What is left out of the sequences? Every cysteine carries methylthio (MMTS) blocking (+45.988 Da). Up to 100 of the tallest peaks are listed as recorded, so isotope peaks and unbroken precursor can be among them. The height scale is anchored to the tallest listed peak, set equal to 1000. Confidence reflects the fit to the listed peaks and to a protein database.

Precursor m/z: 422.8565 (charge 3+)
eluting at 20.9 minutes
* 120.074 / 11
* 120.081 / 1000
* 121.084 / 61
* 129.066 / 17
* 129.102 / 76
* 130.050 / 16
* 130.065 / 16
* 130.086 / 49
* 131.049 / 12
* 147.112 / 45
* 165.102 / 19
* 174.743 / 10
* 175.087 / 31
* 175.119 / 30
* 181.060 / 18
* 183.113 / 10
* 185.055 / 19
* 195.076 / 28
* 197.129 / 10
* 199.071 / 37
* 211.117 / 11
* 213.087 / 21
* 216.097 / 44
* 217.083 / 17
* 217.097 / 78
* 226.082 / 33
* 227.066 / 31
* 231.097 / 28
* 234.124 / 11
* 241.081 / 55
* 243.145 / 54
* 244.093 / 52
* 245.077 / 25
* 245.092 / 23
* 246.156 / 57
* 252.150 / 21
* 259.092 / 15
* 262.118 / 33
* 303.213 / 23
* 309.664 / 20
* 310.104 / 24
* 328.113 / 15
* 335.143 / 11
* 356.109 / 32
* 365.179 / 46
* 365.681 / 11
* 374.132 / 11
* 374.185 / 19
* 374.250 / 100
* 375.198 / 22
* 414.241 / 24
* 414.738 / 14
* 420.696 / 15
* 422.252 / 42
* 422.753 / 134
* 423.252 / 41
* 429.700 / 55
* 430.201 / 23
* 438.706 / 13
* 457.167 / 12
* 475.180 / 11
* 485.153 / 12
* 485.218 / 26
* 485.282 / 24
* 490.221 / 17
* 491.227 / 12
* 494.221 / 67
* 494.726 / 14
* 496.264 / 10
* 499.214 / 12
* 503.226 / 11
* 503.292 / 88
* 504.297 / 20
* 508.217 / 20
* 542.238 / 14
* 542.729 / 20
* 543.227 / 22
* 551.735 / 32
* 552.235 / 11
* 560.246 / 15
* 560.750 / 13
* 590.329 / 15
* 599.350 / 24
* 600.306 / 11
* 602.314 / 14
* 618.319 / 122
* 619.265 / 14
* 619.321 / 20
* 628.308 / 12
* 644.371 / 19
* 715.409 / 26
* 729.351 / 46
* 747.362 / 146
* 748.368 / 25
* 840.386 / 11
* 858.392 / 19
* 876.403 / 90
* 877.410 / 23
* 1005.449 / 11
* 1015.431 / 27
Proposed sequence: FNEEEDEARK
Confidence: almost certain, 99%
PTMs: none
Elemental formula: C52H79N15O22
Cleavages seen: 9 of 9
Observed mass: 1265.548 Da
Residues whose order the peaks leave open: none
What each peak is: 120.081 is immonium F | 121.084 is immonium F isotope | 129.102 is y1-H2O+ | 130.086 is y1-NH3+ | 147.112 is y1+ | 216.097 is internal-NE-CO | 217.083 is internal-ED-CO | 226.082 is internal-NE-H2O | 227.066 is internal-ED-H2O | 231.097 is internal-EE-CO | 234.124 is a2+ | 241.081 is internal-EE-H2O | 243.145 is y4-H2O++ | 244.093 is internal-NE | 245.077 is internal-ED | 245.092 is b2-NH3+ | 252.150 is y4++ | 259.092 is internal-EE | 262.118 is b2+ | 303.213 is y2+ | 309.664 is y5++ | 365.179 is y6-H2O++ | 365.681 is y6-H2O++ isotope | 374.132 is b3-NH3+ | 374.185 is y6++ | 374.250 is y3+ | 429.700 is y7-H2O++ | 430.201 is y7-H2O++ isotope | 438.706 is y7++ | 485.282 is y4-H2O+ | 494.221 is y8-H2O++ | 494.726 is y8-H2O++ isotope | 503.226 is y8++ | 503.292 is y4+ | 504.297 is y4+ isotope | 551.735 is y9-NH3++ | 552.235 is y9-NH3++ isotope | 560.246 is y9++ | 560.750 is y9++ isotope | 600.306 is y5-H2O+ | 618.319 is y5+ | 619.321 is y5+ isotope | 729.351 is y6-H2O+ | 747.362 is y6+ | 748.368 is y6+ isotope | 858.392 is y7-H2O+ | 876.403 is y7+ | 877.410 is y7+ isotope | 1005.449 is y8+

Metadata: organism=Marchantia polymorpha. The proteins underwent trypsin digestion. MS instrument: Orbitrap Exploris 480 | fragmentation: HCD.